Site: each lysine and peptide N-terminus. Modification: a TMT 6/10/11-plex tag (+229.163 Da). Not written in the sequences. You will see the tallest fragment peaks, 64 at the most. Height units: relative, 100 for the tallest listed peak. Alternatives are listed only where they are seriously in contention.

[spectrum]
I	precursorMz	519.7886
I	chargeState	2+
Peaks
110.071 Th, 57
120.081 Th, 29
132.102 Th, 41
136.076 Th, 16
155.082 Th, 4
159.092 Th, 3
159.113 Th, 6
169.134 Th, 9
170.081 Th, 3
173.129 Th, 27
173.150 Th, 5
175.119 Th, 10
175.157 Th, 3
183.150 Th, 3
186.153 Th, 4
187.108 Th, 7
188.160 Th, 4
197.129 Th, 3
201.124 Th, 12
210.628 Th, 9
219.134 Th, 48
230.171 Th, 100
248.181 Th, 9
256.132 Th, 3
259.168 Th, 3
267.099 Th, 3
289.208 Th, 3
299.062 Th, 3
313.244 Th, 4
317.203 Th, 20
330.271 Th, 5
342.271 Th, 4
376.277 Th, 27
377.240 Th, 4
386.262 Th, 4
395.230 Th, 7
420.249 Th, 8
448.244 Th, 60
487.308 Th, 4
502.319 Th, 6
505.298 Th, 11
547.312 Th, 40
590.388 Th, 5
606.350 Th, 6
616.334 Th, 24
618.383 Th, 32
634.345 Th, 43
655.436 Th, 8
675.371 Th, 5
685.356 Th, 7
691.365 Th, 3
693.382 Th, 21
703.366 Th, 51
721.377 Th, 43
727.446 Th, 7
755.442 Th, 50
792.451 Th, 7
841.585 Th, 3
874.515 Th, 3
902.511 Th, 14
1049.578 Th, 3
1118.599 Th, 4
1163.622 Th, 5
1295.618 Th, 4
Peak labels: 132.102 y1 +L; 219.134 y2 +S; 317.203 b1 +S; 448.244 b2 +M; 547.312 b3 +V; 634.345 b4 +S; 721.377 b5 +S; 201.124 y2-H2O; 616.334 b4-H2O; 703.366 b5-H2O; 289.208 a1; 420.249 a2; 606.350 a4; 693.382 a5; 230.171 whole tag
Potential peptides:
* SMVSSVSL 99%
Modifications: only the fixed ones; Cleavages seen: 7 of 7; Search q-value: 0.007; Source protein: Tetratricopeptide repeat protein 39A (TTC39A, Q5SRH9); Organism: Homo sapiens; Neutral mass: 1037.563 Da; Order not shown by the fragments: none

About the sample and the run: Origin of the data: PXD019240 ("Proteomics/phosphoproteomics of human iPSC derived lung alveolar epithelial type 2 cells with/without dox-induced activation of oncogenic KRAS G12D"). Sample origin: Homo sapiens. Recorded for this sample: strain: iPSC line with NKX2-1 GFP and SFTPC tdTomato reporters; material: iPSC-derived alveolar epithelial type 2 cells; genotype: doxycycline-inducible KRAS G12D in AAVS1; extract: whole proteome; tmt mix: doxycycline vs vehicle. Protease for the digest: trypsin. Instrument for these spectra: Q Exactive HF-X. Charge deconvolution was applied to those fragments whose charge was readable.